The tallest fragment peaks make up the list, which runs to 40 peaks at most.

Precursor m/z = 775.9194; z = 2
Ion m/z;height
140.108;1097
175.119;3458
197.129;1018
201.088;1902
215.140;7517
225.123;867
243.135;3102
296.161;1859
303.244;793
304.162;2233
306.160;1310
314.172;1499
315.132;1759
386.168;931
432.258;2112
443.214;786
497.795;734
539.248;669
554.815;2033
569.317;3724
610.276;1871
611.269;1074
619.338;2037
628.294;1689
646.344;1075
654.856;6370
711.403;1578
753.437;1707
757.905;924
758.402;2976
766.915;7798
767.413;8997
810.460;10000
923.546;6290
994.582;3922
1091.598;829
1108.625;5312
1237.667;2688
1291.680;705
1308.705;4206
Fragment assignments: 175.12 (y1 +R), 304.16 (y2 +E), 432.26 (y3 +K), 569.32 (y4 +H), 753.44 (y5 +K[+56.0262]), 810.46 (y6 +G), 923.55 (y7 +L), 994.58 (y8 +A), 497.80 (y8(2+)), 1108.63 (y9 +N), 554.82 (y9(2+)), 1237.67 (y10 +E), 619.34 (y10(2+)), 1308.71 (y11 +A), 654.86 (y11(2+)), 711.40 (y12(2+) +I), 243.14 (b2 +EI), 314.17 (b3 +A), 443.21 (b4 +E), 628.29 (b6 +NA), 1091.60 (y9-NH3), 1291.68 (y11-NH3), 646.34 (y11-NH3(2+)), 225.12 (b2-H2O), 296.16 (b3-H2O), 539.25 (b5-H2O), 611.27 (b6-NH3), 215.14 (a2), 766.92 (precursor-H2O(2+)), 767.41 (precursor-NH3(2+)), 201.09 (int(AE)), 315.13 (int(AEN)), 386.17 (int(AENA))
Likeliest peptide: EIAENALGK[+56.0262]HKER
Confidence: 0.90
Mods: propionylation on K9 | Calculated monoisotopic mass: 1549.8213 Da | Share of listed intensity explained: 91% | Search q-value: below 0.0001 | Source protein: Heterogeneous nuclear ribonucleoprotein H3 (HNRNPH3, P31942) | Taxon: Homo sapiens | Measured neutral mass: 1549.824 Da

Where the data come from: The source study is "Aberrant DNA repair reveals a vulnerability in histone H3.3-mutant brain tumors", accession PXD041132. The sample comes from Homo sapiens. Total extracts run on SDS-PAGE; histone and SNAP-H3.3 bands excised, propionylated, trypsin digested, C8 StageTip cleaned; C18 nanoLC 50-min gradient, Q Exactive HF DDA top10. The peptides come from proteins digested with trypsin. Recorded with HCD fragmentation (instrument: Q Exactive HF).